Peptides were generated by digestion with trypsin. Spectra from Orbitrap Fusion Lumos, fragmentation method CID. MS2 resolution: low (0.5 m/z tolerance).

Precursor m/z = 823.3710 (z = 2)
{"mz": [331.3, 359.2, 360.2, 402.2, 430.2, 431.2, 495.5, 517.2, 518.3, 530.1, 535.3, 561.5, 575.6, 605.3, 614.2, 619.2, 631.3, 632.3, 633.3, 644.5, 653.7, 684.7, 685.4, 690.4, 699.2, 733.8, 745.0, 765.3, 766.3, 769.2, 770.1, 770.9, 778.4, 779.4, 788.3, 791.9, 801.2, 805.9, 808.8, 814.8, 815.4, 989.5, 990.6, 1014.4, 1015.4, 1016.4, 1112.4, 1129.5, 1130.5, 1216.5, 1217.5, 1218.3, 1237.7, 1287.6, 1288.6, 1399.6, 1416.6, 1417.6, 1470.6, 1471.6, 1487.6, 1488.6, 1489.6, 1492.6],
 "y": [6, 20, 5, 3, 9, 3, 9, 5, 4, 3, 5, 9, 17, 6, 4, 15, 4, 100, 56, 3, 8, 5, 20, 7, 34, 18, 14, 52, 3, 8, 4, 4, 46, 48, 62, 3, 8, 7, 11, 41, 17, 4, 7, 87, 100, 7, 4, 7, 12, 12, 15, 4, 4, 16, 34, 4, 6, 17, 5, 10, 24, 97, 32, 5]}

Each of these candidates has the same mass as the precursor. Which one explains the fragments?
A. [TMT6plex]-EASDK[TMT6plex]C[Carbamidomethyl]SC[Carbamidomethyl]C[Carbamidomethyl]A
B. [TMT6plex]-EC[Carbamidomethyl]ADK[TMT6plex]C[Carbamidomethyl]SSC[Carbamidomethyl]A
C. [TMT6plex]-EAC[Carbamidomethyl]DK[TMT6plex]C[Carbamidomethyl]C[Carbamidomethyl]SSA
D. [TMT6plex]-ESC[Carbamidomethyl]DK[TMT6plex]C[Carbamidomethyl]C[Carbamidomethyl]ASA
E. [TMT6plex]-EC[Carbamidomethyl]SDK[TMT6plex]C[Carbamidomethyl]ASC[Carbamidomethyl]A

The answer is A.

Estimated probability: 99%
Peak assignments: 1014.4: y6+, 1129.5: y7+, 1216.5: y8+, 1287.6: y9+, 359.2: b1+, 430.2: b2+, 517.2: b3+, 632.3: b4+, 989.5: b5+, 495.5: b5++, 1112.4: y7-NH3+, 614.2: b4-H2O+, 331.3: a1+, 402.2: a2+, 814.8: prec-H2O++, 360.2: b1+ M+1, 431.2: b2+ M+1